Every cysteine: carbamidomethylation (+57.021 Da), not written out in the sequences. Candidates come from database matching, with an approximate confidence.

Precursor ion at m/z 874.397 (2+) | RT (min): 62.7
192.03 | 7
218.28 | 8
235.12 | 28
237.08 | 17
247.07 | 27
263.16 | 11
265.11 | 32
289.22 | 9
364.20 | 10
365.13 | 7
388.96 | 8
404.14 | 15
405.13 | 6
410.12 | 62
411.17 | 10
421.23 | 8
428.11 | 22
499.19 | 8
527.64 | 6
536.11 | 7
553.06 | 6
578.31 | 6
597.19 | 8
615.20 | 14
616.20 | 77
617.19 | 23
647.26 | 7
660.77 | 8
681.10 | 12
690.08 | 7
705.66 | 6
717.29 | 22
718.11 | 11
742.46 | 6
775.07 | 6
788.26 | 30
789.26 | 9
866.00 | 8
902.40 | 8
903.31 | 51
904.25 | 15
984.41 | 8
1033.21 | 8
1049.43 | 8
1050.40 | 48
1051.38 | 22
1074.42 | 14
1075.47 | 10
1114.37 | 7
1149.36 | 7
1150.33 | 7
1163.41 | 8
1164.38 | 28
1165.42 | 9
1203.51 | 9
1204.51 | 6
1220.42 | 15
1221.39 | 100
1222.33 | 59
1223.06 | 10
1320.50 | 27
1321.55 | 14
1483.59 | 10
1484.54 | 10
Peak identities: 289.22 -> y(3) +AAK; 404.14 -> y(4) +N(+0.98); 616.20 -> y(6) +PD; 717.29 -> y(7) +T; 788.26 -> y(8) +A; 903.31 -> y(9) +D; 1050.40 -> y(10) +F; 1164.38 -> y(11) +N; 1221.39 -> y(12) +G; 1320.50 -> y(13) +V; 660.77 -> y(13)++; 1483.59 -> y(14) +Y; 742.46 -> y(14)++; 265.11 -> b(2) +YT; 428.11 -> b(3) +Y; 1203.51 -> y(12)-H2O; 247.07 -> b(2)-H2O; 410.12 -> b(3)-H2O; 681.10 -> b(6)-NH3; 1114.37 -> b(10)-H2O; 237.08 -> a(2); 499.19 -> a(4); 411.17 -> b(3)-H2O 13C; 617.19 -> y(6) 13C; 718.11 -> y(7) 13C; 789.26 -> y(8) 13C; 904.25 -> y(9) 13C; 1051.38 -> y(10) 13C; 1165.42 -> y(11) 13C; 1222.33 -> y(12) 13C; 1321.55 -> y(13) 13C; 1484.54 -> y(14) 13C
Best match: YTYVGNFDATPDN(+0.98)AAK (98%)
Molecular formula: C78H110N18O28 | Matched intensity: 74% | Bond coverage: 11 of 15 | Protein's organism: Filifactor alocis | Precursor neutral mass: 1746.779 Da | Order not shown by the fragments: Y1-T2, P11-D12, A14-K16

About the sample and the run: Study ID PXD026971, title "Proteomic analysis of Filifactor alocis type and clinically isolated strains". Organism of origin: Filifactor alocis. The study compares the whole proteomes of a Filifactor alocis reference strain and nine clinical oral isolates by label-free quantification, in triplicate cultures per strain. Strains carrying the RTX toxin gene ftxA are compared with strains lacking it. Plate-grown cells (FAA, anaerobic, 3 days) suspended in PBS, digested with PreOmics iST kit; nano-LC C18 (EASY-Spray) 110 min gradient, Orbitrap Fusion DDA, HCD ion trap MS/MS; pooled reference sample for Progenesis label-free quantification. Recorded for this sample: material: cells; medium: fastidious anaerobe agar; time: 3 days; extract: tryptic digest (PreOmics iST). Proteolysis was carried out with trypsin. Instrument: Orbitrap Fusion; fragmentation: HCD. Fragment tolerance: 0.5 m/z.